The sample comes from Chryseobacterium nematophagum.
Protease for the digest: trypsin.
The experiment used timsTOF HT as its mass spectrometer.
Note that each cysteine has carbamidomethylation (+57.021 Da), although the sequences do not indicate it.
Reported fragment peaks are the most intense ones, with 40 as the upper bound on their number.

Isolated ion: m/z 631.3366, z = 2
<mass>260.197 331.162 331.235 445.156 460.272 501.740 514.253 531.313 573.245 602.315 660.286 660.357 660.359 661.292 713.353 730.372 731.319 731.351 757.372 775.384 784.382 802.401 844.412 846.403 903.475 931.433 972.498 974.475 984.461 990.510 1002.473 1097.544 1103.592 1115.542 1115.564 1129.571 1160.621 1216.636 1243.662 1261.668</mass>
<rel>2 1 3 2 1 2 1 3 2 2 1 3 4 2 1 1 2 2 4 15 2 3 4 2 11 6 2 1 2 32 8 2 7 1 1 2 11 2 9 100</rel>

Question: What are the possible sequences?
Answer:
1) TGISKDEAEALK | 99%

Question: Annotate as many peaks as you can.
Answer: 260.197 y2, 331.235 y3, 460.272 y4, 531.313 y5, 660.357 y6, 775.384 y7, 903.475 y8, 990.510 y9, 1103.592 y10, 1160.621 y11, 602.315 b6, 731.351 b7, 802.401 b8, 931.433 b9, 1002.473 b10, 501.740 b10++, 1115.564 b11, 757.372 y7-H2O, 972.498 y9-H2O, 713.353 b7-H2O, 784.382 b8-H2O, 984.461 b10-H2O, 1097.544 b11-H2O, 974.475 a10, 1261.668 precursor, 331.162 int SKD, 445.156 int DEAE

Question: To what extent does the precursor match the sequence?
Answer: Expected m/z 631.3353; deviation +2.0 ppm.